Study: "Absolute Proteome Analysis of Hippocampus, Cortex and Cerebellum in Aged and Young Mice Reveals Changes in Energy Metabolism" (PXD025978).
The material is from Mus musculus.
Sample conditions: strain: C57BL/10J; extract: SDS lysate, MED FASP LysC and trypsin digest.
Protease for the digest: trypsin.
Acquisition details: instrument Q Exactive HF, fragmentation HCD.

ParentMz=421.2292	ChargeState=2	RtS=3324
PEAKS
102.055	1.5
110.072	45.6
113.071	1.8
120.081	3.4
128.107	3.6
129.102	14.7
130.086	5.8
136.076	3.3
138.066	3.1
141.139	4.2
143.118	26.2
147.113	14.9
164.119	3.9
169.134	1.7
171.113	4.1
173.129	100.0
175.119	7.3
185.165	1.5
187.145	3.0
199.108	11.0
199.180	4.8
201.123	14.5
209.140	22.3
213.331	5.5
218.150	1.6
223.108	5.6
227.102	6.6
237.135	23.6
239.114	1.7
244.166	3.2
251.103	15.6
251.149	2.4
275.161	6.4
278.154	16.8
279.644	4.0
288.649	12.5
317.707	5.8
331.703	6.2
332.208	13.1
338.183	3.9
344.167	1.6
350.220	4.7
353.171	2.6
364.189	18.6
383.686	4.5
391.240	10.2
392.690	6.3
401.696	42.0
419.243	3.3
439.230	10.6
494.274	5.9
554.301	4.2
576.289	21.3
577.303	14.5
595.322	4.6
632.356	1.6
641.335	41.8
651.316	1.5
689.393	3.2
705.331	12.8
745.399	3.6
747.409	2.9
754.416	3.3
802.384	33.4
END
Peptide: SLSYLMK (very strong)
Modified residues: none
Formula: C38H64N8O11S
Calculated monoisotopic mass: 840.4415 Da
Error: +2.8 ppm
Matched intensity: 36%
Bond coverage: 6 of 6
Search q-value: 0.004
Neutral mass: 840.444 Da
Residues whose order the peaks leave open: none
Ions assigned: 129.102 y1-H2O; 130.086 y1-NH3; 136.076 Y immonium; 147.113 y1; 173.129 a2; 201.123 b2; 278.154 y2; 364.189 internal-LSY; 391.240 y3; 554.301 y4; 641.335 y5; 754.416 y6